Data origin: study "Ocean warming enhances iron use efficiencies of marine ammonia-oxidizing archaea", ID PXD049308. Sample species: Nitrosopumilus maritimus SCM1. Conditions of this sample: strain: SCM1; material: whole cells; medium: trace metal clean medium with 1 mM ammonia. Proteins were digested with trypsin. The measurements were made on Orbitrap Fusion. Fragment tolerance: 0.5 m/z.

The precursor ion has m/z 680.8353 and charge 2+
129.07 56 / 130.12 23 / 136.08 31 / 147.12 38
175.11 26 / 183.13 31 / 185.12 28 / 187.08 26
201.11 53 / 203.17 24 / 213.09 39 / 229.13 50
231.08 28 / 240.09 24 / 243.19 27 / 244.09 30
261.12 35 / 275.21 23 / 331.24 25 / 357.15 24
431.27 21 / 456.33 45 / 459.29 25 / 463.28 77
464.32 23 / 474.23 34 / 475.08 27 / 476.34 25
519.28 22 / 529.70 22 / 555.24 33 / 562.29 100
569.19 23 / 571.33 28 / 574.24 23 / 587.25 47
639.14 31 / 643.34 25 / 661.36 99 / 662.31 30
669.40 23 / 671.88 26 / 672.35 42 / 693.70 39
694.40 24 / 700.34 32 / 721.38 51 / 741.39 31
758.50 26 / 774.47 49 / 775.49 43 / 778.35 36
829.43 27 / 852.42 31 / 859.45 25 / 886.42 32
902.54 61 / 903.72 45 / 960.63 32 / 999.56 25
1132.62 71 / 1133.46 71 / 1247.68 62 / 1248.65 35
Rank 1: IDDDGALVVSDNK [near certain, 99%]
Modifications: none; Calculated mass: 1359.6518 Da; Intensity explained: 51%; Cleavages seen: 9 of 12; Source protein: Biotin--acetyl-CoA-carboxylase ligase (Nmar_0984, A9A3E8); Order not shown by the fragments: G5-A6, S10-D11
Matched peaks: 562.29 (y5), 661.36 (y6), 463.28 (y4), 1132.62 (y11), 1247.68 (y12), 902.54 (y9), 129.07 (y1-H2O), 201.11 (a2), 229.13 (b2), 774.47 (y7), 587.25 (b6), 903.72 (y9 M+1), 147.12 (y1), 1248.65 (y12 M+1), 261.12 (y2), 700.34 (b7), 662.31 (y6 M+1), 244.09 (y2-NH3), 243.19 (y2-H2O), 671.88 (p-H2O²⁺), 459.29 (b4), 643.34 (y6-H2O), 331.24 (y6²⁺), 999.56 (y10-H2O), 464.32 (y4 M+1), 569.19 (b6-H2O), 431.27 (a4)